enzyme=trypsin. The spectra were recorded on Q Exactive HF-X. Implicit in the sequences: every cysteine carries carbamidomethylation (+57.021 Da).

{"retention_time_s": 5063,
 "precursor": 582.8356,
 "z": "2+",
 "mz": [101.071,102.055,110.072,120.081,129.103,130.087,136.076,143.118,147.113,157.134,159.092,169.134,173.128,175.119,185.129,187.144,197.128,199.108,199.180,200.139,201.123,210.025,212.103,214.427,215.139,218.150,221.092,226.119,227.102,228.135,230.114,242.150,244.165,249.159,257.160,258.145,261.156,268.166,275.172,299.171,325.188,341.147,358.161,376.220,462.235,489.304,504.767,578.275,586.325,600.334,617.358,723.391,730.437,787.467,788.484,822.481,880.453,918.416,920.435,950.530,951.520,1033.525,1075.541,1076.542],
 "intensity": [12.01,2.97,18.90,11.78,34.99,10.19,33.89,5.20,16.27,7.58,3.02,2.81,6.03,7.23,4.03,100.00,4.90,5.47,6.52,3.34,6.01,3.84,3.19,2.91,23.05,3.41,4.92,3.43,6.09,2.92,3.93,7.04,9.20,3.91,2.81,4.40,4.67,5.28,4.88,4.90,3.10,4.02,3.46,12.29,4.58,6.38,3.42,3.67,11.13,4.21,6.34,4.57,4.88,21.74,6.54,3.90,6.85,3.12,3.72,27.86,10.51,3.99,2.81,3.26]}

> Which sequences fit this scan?
TLYGLQLTQK, 0.99

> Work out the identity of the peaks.
mz,ion
101.07,imm Q
129.10,y1-H2O
130.09,y1-NH3
136.08,imm Y
147.11,y1
187.14,a2
197.13,b2-H2O
212.10,int TQ-H2O
215.14,b2
221.09,int YG
230.11,int TQ
242.15,int LQ
257.16,y2-H2O
258.15,y2-NH3
275.17,y2
299.17,int GLQ
376.22,y3
462.24,int YGLQ
489.30,y4
600.33,y5-NH3
617.36,y5
787.47,y7
950.53,y8

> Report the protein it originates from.
Uncharacterized protein (DPMN_079819, A0A9D3YV64, Dreissena polymorpha), residues 14 to 23.

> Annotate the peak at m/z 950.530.
That peak, m/z 950.530, is y8: the last 8 residues (YGLQLTQK), charge 1+.

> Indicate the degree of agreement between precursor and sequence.
Calculation gives m/z 582.8348, hence an error of +1.4 ppm.

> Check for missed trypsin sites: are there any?
Count: 0.